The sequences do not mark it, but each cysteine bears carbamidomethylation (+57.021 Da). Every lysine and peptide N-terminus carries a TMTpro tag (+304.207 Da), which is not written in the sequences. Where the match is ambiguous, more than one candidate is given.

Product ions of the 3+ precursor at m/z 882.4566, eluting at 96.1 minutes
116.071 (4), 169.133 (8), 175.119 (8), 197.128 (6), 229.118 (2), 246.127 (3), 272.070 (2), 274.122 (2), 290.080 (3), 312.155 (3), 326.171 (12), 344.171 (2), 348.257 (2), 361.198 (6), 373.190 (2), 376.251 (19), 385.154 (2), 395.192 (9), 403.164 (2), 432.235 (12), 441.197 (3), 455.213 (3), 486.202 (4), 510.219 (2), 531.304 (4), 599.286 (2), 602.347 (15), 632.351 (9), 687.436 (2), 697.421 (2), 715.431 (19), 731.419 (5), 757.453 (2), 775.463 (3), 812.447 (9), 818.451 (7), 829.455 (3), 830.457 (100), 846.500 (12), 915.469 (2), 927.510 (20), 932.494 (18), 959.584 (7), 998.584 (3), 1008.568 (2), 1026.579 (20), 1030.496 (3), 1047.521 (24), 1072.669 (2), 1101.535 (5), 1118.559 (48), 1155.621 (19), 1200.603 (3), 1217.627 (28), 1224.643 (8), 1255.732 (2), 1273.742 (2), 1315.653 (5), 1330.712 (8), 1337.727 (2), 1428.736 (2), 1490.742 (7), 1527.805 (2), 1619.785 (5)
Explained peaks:
m/z 830.457: b5
m/z 1118.559: y10
m/z 1217.627: y11
m/z 1047.521: y9
m/z 927.510: b6
m/z 1026.579: b7
m/z 376.251: b1
m/z 1155.621: b8
m/z 715.431: b4
m/z 932.494: y8
m/z 602.347: b3
m/z 432.235: y3
m/z 326.171: IDP internal
m/z 632.351: y5
m/z 812.447: b5-H2O
m/z 169.133: PV-CO internal
m/z 175.119: y1
m/z 1330.712: y12
m/z 1490.742: y13
m/z 818.451: y7
m/z 197.128: PV internal
m/z 361.198: y2
m/z 1619.785: y14
m/z 1101.535: y10-NH3
m/z 731.419: y6
m/z 1315.653: b9
m/z 531.304: y4
m/z 486.202: PVEC internal
m/z 998.584: a7
m/z 290.080: EC internal
m/z 1200.603: y11-NH3
m/z 455.213: PEID internal
m/z 246.127: CL-CO internal
m/z 312.155: DPV internal
m/z 441.197: DPVE internal
m/z 1030.496: y9-NH3
m/z 274.122: CL internal
m/z 1428.736: b10
m/z 915.469: y8-NH3
m/z 229.118: ID internal
m/z 403.164: ECL internal
m/z 687.436: a4
m/z 1527.805: b11
m/z 373.190: CLV internal
m/z 697.421: b4-H2O
m/z 272.070: EC-H2O internal
m/z 344.171: y2-NH3
m/z 348.257: a1
m/z 1008.568: b7-H2O
m/z 599.286: PVECL internal
m/z 385.154: ECL-H2O internal
Potential peptides: {"APEIDPVECLVADNSVTVAWR": "99%"}
Modified residues: only the fixed ones; Calculated mass: 2644.3491 Da; Error: -0.4 ppm; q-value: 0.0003; Taxon: Rattus norvegicus; Neutral mass: 2644.348 Da; Residues the ladder does not order: P2-E3

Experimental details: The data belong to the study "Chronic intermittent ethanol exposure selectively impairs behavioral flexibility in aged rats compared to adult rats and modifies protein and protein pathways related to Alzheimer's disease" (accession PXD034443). The biological material was derived from Rattus norvegicus. Recorded for this sample: material: hippocampus; time: young adult (8 weeks old at start); tmt mix: ethanol gavage and water gavage rats; fraction: 18. The digesting enzyme was trypsin. Acquisition instrument: Q Exactive HF.